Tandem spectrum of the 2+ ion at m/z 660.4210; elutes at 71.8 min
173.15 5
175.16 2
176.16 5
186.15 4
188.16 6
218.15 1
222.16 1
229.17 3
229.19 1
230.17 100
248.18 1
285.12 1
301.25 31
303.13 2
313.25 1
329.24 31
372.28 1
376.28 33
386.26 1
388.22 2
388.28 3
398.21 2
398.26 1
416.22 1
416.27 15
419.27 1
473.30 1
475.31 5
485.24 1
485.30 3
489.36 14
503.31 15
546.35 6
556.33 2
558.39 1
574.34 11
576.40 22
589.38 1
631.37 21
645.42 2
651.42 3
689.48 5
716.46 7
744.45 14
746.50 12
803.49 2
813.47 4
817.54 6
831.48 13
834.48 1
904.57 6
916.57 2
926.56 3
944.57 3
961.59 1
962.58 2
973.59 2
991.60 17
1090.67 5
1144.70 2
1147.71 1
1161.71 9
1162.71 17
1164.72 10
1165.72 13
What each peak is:
m/z 230.17: tag ion
m/z 376.28: y1
m/z 301.25: a1
m/z 329.24: b1
m/z 576.40: y3
m/z 631.37: b5
m/z 991.60: y8
m/z 503.31: b3
m/z 416.27: b2
m/z 744.45: b6
m/z 489.36: y2
m/z 831.48: b7
m/z 746.50: y5
m/z 574.34: b4
m/z 716.46: a6
m/z 817.54: y6
m/z 904.57: y7
m/z 546.35: a4
m/z 475.31: a3
m/z 689.48: y4
m/z 813.47: b7-H2O
m/z 651.42: precursor-H2O++
m/z 388.28: a2
m/z 944.57: b8
m/z 485.30: b3-H2O
m/z 926.56: b8-H2O
m/z 303.13: int SSAG
m/z 803.49: a7
m/z 556.33: b4-H2O
m/z 973.59: y8-H2O
m/z 916.57: a8
m/z 558.39: y3-H2O
m/z 398.26: b2-H2O
Match: [+229.1629]-VSSAGLSLK[+229.1629]
P(correct): 99%
Chemical formula: C53[13C]8H108N12[15N]2O17; Theoretical neutral mass: 1318.8226 Da; Mass error: +3.7 ppm; Backbone bonds with an ion: 8 of 8; Precursor neutral mass: 1318.827 Da; Stretches of unproven order: none

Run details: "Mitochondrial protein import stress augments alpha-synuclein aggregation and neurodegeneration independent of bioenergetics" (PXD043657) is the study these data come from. This sample is of Mus musculus origin. Experimental condition: material: spinal cord, Triton X-100 insoluble fraction; extract: 0.5% Triton X-100 insoluble fraction. The digest was prepared with trypsin. MS used: Orbitrap Fusion Lumos.